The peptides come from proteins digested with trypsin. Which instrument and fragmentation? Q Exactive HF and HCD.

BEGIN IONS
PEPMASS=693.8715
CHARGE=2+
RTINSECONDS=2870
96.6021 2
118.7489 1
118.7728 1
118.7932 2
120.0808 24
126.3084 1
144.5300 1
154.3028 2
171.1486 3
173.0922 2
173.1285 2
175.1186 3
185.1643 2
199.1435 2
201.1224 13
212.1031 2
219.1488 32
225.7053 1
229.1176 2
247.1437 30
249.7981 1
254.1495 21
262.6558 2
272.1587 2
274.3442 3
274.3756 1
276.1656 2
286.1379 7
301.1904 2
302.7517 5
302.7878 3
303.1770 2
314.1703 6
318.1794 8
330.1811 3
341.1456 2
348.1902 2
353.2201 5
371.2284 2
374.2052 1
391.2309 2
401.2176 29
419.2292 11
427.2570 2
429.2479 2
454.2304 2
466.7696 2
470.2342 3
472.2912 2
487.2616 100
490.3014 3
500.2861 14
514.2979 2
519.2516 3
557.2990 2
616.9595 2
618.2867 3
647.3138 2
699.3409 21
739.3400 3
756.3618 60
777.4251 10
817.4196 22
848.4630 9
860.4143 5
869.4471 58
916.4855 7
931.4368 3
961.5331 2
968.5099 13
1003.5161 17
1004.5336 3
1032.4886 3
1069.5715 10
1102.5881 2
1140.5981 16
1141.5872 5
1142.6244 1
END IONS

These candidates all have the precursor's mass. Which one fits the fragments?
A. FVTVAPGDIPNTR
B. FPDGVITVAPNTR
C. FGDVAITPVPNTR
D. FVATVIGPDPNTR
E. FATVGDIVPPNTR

D. Matching b and y ions: 7 for A, 5 for B, 3 for C, 12 for D and 5 for E.

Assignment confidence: 99%
Marked peaks: 120.0808 is imm(F), 173.0922 is internal AT, 173.1285 is internal TV-28, 175.1186 is y1, 201.1224 is internal TV, 212.1031 is internal PN, 219.1488 is a2, 247.1437 is b2, 254.1495 is internal VAT-18, 272.1587 is internal VAT, 276.1656 is y2, 318.1794 is b3, 371.2284 is internal VATV, 391.2309 is a4, 401.2176 is b4-18, 419.2292 is b4, 470.2342 is y4-17, 487.2616 is y4, 500.2861 is b5-18, 699.3409 is y6, 739.3400 is y7-17, 756.3618 is y7, 869.4471 is y8, 968.5099 is y9, 1069.5715 is y10, 1140.5981 is y11
Looks chimeric with: GDIVSVGLQGGETR (2+, m/z 694.36): 286.1379 is b3, 519.2516 is y5, 647.3138 is y6, 817.4196 is y8, 916.4855 is y9, 1003.5161 is y10, 1102.5881 is y11